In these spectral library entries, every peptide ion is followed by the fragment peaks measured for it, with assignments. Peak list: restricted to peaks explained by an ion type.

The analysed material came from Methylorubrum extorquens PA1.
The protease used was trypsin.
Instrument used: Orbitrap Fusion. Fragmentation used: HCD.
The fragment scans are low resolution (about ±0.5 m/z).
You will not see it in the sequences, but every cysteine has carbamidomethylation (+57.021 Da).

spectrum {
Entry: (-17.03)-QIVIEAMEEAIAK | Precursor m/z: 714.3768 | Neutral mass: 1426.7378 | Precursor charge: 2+
mass|height|Annotation
129.16|97|y1-H2O+
147.09|109|y1+
218.20|202|y2+
296.19|99|a3+
324.23|476|b3+
331.25|221|y3+
402.24|133|y4+
409.22|310|a4+
437.19|284|b4+
438.37|43|b4+ isotope
531.42|159|y5+
532.27|50|y5+ isotope
566.40|239|b5+
567.33|58|b5+ isotope
637.39|99|b6+
643.27|67|y6-NH3+
660.41|267|y6+
661.27|100|y6+ isotope
774.37|53|y7-NH3+
791.44|344|y7+
792.32|89|y7+ isotope
862.50|999|y8+
863.36|170|y8+ isotope
973.57|88|y9-H2O+
991.51|648|y9+
992.52|149|y9+ isotope
1026.53|53|b9+
1104.63|163|y10+
}
ID confidence: very high, 99%

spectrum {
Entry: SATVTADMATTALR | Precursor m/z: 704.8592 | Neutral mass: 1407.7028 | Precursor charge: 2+
mass|height|Annotation
131.21|139|a2+
159.08|212|b2+
242.06|575|b3-H2O+
260.03|348|b3+
288.20|101|y2+
359.13|87|b4+ or y3+
460.26|207|b5+ or y4+
561.51|272|y5+
628.37|94|b7-H2O+
632.47|395|y6+
633.42|94|y6+ isotope
696.12|163|parent-H2O++
759.38|95|b8-H2O+
763.46|261|y7+
764.35|105|y7+ isotope
878.49|633|y8+
949.54|489|y9+
950.69|291|y9+ isotope
1050.54|999|y10+
1051.46|331|y10+ isotope
}
ID confidence: very high, 99%

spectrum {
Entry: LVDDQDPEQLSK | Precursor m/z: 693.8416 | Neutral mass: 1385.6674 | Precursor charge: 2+
mass|height|Annotation
129.18|80|y1-H2O+
147.23|71|y1+
185.19|999|a2+
213.16|305|b2+
234.05|155|y2+
328.14|161|b3+
347.13|101|y3+
415.14|139|a4+
426.26|46|b4-NH3+
443.36|57|b4+
475.20|71|y4+
683.46|59|y6-H2O+
686.38|71|b6+
701.41|571|y6+
702.34|138|y6+ isotope
816.51|204|y7+
927.45|87|y8-NH3+
944.54|144|y8+
1059.55|95|y9+
1174.57|436|y10+
1175.52|120|y10+ isotope
}
ID confidence: very high, 99%

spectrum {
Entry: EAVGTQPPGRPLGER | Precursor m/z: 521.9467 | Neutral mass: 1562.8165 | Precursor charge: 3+
mass|height|Annotation
158.12|20|y1-NH3+
173.21|91|a2+
175.11|60|y1+
201.09|100|b2+
339.16|28|b4-H2O+
416.43|81|y12-H2O+++
441.28|105|y8++
481.07|102|y9-H2O++
489.98|999|y9++
554.02|200|y10++
571.37|43|y5+
604.58|227|y11++
624.19|198|y12-H2O++ or y12-NH3++
632.90|579|y12++
682.65|388|y13++
683.38|80|b7+
718.08|46|y14++
}
ID confidence: very high, 99%

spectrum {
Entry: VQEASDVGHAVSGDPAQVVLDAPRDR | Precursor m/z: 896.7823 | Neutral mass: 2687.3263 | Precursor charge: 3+
mass|height|Annotation
175.18|117|y1+
228.23|186|b2+
307.73|428|y5++
357.12|109|b3+
471.46|115|y8++
596.36|92|y5-H2O+
614.33|178|y5+
615.44|86|y5+ isotope
669.21|999|y12++
726.54|83|y13++
754.78|109|y14++ or y22+++
798.64|225|y15++
848.41|292|y16++
883.42|149|y17++
980.86|422|y19++ or b20++
1087.92|97|y21++
1093.56|80|b11+
1131.51|101|y22++
1166.89|146|y23++
1257.92|96|b25++
1336.77|99|y12+
1352.74|105|b14+
1353.67|103|b14+ isotope
}
ID confidence: very high, 99%

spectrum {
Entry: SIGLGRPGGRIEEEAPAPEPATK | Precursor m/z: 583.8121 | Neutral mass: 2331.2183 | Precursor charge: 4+
mass|height|Annotation
173.10|301|a2+
201.09|50|b2+
416.24|127|y4+
417.15|31|y4+ isotope
642.41|123|y6+
643.41|40|y6+ isotope
711.77|999|y21+++
726.34|80|b14++
762.18|299|b15++
846.30|92|b17++
875.03|22|y17++
}
ID confidence: very high, 99%